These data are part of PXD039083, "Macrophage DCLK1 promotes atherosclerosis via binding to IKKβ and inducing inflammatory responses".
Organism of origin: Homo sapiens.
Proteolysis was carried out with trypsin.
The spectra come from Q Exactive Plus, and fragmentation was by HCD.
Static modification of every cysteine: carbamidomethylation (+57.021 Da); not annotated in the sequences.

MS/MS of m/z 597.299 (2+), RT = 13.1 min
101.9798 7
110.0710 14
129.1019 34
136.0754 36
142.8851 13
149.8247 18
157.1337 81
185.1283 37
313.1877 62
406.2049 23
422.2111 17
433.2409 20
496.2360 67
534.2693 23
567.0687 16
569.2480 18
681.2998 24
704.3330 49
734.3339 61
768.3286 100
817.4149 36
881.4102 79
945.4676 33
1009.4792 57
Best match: AIQLSM[Oxidation]QGSSR
Confidence in the match: 0.99
Mods: oxidation on M6
Molecular formula: C47H84N16O18S
Monoisotopic mass: 1192.5870 Da
Order taken from the database: A1-I2, G8-R11
Fragment assignments: a2 (157.1337); b2 (185.1283); b3 (313.1877); y4 (406.2049); y9-H2O++ (496.2360); y5 (534.2693); y6 (681.2998); y7-CH4SO (704.3330); y7 (768.3286); y8-CH4SO (817.4149); y8 (881.4102); y9 (1009.4792)